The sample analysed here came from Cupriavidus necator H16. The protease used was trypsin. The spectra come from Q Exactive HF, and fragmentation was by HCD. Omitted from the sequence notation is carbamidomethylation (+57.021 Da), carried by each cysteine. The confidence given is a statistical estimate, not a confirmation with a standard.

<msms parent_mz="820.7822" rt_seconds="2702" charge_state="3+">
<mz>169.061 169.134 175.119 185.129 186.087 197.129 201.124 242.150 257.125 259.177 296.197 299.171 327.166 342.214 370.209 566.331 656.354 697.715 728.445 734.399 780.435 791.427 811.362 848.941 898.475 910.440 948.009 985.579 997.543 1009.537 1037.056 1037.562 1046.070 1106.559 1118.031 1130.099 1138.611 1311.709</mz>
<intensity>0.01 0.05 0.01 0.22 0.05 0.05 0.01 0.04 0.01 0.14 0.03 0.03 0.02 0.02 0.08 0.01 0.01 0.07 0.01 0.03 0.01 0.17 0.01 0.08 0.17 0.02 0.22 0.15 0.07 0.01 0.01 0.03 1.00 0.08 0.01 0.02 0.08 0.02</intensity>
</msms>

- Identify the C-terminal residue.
  The residue is arginine (R).

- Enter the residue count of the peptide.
  A total of 25 residues.

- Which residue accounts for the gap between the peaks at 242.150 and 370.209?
  The distance between the peaks is 128.059, which fits the residue mass of glutamine (Q), 128.059.

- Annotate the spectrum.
  175.12 (y1), 728.45 (y7), 985.58 (y10), 1311.71 (y14), 656.35 (y14²⁺), 734.40 (y15²⁺), 791.43 (y16²⁺), 848.94 (y17²⁺), 898.48 (y18²⁺), 948.01 (y19²⁺), 997.54 (y20²⁺), 1046.07 (y21²⁺), 1138.61 (y23²⁺), 185.13 (b2), 242.15 (b3), 370.21 (b4), 566.33 (b6), 1037.06 (y21-H2O²⁺), 1037.56 (y21-NH3²⁺), 1130.10 (y23-NH3²⁺), 342.21 (a4), 169.13 (internal-PV-CO), 186.09 (internal-GQ), 197.13 (internal-PV), 201.12 (internal-SI), 296.20 (internal-PVV), 299.17 (internal-LGQ)

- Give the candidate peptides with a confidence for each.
  1. ALGQPVVVDNRPGGN(+0.98)GSIAAQLVAR	high

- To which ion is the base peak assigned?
  You are looking at y21²⁺ at m/z 1046.070, which corresponds to the last 21 residues (PVVVDNRPGGNGSIAAQLVAR), charge 2+.